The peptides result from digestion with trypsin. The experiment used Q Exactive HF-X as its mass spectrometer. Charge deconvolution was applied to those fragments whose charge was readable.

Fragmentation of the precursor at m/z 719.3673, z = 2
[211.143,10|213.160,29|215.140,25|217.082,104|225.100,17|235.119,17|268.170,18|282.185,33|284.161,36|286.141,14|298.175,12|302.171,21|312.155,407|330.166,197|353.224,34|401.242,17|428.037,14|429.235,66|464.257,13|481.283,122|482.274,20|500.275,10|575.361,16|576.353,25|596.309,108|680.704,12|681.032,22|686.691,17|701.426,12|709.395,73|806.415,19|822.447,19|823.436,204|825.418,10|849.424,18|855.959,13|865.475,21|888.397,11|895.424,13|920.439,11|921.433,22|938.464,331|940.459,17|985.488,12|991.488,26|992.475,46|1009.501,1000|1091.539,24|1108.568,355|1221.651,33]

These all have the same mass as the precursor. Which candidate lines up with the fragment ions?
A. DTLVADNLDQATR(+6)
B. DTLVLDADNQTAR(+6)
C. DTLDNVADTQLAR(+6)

Answer: A
Tally of matched b and y ions: 14 for A, 8 for B and 5 for C.

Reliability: confident
Fragment matches: 282.185: y2 | 353.224: y3 | 481.283: y4 | 596.309: y5 | 709.395: y6 | 823.436: y7 | 938.464: y8 | 1009.501: y9 | 1108.568: y10 | 1221.651: y11 | 217.082: b2 | 330.166: b3 | 429.235: b4 | 500.275: b5 | 464.257: y4-NH3 | 806.415: y7-NH3 | 921.433: y8-NH3 | 991.488: y9-H2O | 992.475: y9-NH3 | 1091.539: y10-NH3 | 312.155: b3-H2O | 302.171: a3 | 401.242: a4 | 213.160: int LV | 215.140: int TL | 286.141: int VAD